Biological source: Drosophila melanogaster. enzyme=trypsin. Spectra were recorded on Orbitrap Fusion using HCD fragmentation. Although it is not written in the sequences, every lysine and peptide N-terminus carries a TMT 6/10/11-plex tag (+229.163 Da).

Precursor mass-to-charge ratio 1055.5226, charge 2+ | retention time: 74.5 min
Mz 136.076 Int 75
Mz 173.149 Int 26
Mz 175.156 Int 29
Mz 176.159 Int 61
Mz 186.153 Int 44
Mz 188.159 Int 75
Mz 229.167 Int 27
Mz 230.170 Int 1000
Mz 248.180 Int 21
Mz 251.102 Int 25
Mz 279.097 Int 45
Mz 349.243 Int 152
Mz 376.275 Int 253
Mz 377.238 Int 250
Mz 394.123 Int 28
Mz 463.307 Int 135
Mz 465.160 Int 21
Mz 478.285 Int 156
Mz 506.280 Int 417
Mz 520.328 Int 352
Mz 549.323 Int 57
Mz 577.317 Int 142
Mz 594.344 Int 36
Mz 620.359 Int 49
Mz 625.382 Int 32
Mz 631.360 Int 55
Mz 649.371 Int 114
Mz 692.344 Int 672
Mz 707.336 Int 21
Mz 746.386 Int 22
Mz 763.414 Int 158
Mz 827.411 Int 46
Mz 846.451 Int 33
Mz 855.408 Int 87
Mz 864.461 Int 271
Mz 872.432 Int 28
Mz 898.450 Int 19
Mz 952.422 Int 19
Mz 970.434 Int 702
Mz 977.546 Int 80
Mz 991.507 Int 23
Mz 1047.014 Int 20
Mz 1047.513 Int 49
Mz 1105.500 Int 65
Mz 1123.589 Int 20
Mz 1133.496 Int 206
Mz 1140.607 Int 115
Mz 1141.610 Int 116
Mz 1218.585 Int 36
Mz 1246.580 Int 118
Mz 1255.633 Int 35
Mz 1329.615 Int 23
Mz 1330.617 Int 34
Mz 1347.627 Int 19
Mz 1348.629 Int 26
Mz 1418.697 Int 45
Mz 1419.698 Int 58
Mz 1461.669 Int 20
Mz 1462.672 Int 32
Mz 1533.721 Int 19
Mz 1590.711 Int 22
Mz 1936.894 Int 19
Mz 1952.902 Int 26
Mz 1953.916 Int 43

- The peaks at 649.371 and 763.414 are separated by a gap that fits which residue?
  The gap amounts to 114.043; the matching residue is asparagine (N) at residue mass 114.043.

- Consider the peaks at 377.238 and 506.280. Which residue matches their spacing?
  The gap comes to 129.042. The residue that fits is glutamate (E), residue mass 129.043.

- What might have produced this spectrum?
  - FEADYDYITNEGSK (0.99)

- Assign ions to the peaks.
  376.275: y1, 463.307: y2, 520.328: y3, 649.371: y4, 763.414: y5, 864.461: y6, 977.546: y7, 1140.607: y8, 1255.633: y9, 1418.697: y10, 1533.721: y11, 377.238: b1, 506.280: b2, 577.317: b3, 692.344: b4, 855.408: b5, 970.434: b6, 1133.496: b7, 1246.580: b8, 1347.627: b9, 1461.669: b10, 1590.711: b11, 631.360: y4-H2O, 746.386: y5-NH3, 846.451: y6-H2O, 1123.589: y8-NH3, 952.422: b6-H2O, 1329.615: b9-H2O, 349.243: a1, 478.285: a2, 549.323: a3, 827.411: a5, 1105.500: a7, 1218.585: a8, 1047.014: precursor-NH3++, 251.102: internal DY-CO, 279.097: internal DY, 394.123: internal DYD, 465.160: internal ADYD, 136.076: Imm-Y, 230.170: tag ion, 1047.513: precursor-NH3++ iso1, 1141.610: y8 iso1, 1330.617: b9-H2O iso1, 1348.629: b9 iso1, 1419.698: y10 iso1, 1462.672: b10 iso1

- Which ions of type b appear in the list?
  b1, b2, b3, b4, b5, b6, b7, b8, b9, b10 and b11.

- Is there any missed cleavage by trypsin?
  No missed cleavages.

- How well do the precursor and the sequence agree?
  m/z (calc) = 1055.5227; error = -0.1 ppm.